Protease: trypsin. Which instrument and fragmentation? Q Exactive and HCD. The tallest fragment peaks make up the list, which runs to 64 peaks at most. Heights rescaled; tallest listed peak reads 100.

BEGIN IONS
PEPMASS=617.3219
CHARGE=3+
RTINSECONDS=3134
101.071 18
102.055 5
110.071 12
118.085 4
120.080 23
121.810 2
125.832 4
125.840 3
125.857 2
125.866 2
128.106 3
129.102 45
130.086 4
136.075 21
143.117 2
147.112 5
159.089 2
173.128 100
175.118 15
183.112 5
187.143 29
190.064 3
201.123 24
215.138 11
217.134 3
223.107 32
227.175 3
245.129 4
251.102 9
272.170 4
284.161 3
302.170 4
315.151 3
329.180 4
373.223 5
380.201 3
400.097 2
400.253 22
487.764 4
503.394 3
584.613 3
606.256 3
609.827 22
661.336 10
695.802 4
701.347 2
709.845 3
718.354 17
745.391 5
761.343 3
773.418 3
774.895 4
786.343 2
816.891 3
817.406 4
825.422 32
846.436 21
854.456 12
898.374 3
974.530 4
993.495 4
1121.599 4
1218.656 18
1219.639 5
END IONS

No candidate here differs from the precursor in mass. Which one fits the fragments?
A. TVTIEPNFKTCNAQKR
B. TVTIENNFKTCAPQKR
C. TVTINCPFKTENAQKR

C - TVTINCPFKTENAQKR. Count of matched b and y ions: 6 for A, 6 for B and 14 for C.

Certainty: 99%
What each peak is: a2 at 173.128, y14^2 at 825.422, TI-28 internal at 187.143, b2 at 201.123, imm(F) at 120.080, y10^2 at 609.827, y7 at 846.436, imm(Q) at 101.071, y10 at 1218.656, y12^2 at 718.354, y1 at 175.118, TI internal at 215.138, y11^2 at 661.336, b2-18 at 183.112, PFK internal at 373.223, y6 at 745.391, imm(E) at 102.055, y8 at 974.530, b3 at 302.170, PF internal at 245.129, TIN internal at 329.180, y13^2 at 774.895, y9 at 1121.599, y8^2 at 487.764, PF-28 internal at 217.134, y12-17^2 at 709.845, b3-18 at 284.161, b13-18^2 at 701.347